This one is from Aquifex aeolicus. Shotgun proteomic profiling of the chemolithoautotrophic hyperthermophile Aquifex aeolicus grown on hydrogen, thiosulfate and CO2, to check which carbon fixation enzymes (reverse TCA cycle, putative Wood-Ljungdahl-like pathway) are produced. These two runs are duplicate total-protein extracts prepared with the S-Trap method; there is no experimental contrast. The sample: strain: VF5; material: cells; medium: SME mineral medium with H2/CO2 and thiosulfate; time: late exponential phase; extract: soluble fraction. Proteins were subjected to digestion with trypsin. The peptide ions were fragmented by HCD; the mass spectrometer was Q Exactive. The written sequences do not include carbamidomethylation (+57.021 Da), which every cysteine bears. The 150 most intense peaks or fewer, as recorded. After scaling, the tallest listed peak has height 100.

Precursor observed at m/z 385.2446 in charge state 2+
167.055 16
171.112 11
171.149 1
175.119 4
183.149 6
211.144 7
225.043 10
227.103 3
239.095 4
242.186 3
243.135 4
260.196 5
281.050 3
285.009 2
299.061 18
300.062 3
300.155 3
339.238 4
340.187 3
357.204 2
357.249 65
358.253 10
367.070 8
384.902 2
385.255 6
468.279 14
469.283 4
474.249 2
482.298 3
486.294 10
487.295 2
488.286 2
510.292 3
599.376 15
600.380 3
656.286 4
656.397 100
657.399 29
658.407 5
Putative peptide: IGIEPLK [99%]
Chemical formula: C36H64N8O10
Calculated monoisotopic mass: 768.4745 Da
Mass error: +0.1 ppm
Intensity explained: 78%
Cleavages seen: 5 of 6
Explained peaks: 171.112 (b2), 183.149 (int. PL-CO), 211.144 (int. PL), 227.103 (int. EP), 242.186 (y2-H2O), 243.135 (int. IE), 260.196 (y2), 300.155 (int. GIE), 339.238 (y3-H2O), 340.187 (int. IEP), 357.249 (y3), 358.253 (y3 13C), 468.279 (y4-H2O), 469.283 (y4-H2O 13C), 482.298 (a5), 486.294 (y4), 487.295 (y4 13C), 510.292 (b5), 599.376 (y5), 600.380 (y5 13C), 656.397 (y6), 657.399 (y6 13C), 658.407 (y6 13C2)